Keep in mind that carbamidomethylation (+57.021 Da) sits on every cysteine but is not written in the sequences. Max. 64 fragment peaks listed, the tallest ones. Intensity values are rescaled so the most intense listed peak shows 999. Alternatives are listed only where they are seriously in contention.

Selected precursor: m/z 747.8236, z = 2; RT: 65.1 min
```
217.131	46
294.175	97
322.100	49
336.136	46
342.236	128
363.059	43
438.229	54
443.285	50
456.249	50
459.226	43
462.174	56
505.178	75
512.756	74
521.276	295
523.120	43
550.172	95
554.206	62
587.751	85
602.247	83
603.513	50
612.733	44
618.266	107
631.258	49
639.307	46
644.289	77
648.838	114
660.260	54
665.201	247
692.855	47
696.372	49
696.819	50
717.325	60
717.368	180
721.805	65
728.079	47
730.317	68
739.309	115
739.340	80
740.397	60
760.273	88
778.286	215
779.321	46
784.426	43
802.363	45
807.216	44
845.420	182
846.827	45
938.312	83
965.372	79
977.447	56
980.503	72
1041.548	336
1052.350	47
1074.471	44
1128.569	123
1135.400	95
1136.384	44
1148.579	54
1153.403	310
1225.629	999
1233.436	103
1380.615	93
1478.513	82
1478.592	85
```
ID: CCQTDLCNTPII (secure)
Theoretical neutral mass: 1493.6313 Da
Mass error: +0.9 ppm
Intensity explained: 25%
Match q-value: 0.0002
Order not fixed by the main ion series: C1-T4, P10-I12
Annotation: 342.236: y3; 443.285: y4; 550.172: b4; 665.201: b5; 778.286: b6; 938.312: b7; 1052.350: b8; 1153.403: b9; 760.273: b6-H2O; 1135.400: b9-H2O; 1136.384: b9-NH3; 1233.436: b10-NH3; 739.309: p-NH3^2

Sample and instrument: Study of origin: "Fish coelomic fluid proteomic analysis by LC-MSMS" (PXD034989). Protease used: trypsin. Analysis was carried out on timsTOF Pro.